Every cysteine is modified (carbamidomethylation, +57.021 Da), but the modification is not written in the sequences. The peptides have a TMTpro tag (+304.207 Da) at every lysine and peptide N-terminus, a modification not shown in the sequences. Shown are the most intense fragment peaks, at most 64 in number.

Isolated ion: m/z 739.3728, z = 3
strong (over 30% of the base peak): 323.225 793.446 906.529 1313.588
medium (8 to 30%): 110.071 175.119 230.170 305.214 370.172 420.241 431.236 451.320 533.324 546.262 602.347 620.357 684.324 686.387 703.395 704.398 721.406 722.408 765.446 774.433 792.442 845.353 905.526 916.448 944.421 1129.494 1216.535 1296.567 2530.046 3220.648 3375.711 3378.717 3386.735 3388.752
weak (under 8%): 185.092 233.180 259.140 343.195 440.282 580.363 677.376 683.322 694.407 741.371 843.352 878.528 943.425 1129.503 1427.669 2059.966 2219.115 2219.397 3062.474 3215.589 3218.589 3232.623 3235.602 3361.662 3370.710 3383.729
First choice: DLSTALPSGQVCHDQQR 99%
Elemental formula: C85[13C]7H151N27[15N]2O32S; Share of listed intensity explained: 26%; Bond coverage: 11 of 16; Neutral mass: 2215.097 Da; Residues whose order the peaks leave open: P7-V11
Peak annotations:
110.071 imm(H)
175.119 y_1
305.214 intact tag
370.172 internal PSGQ
420.241 b_1
431.236 y_3
533.324 b_2
546.262 y_4
602.347 b_3-H2O
620.357 b_3
683.322 y_5
703.395 b_4-H2O
721.406 b_4
774.433 b_5-H2O
792.442 b_5
843.352 y_6
905.526 b_6

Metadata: Material from Rattus norvegicus was analysed. Protein cleavage by trypsin. Instrument: Q Exactive HF.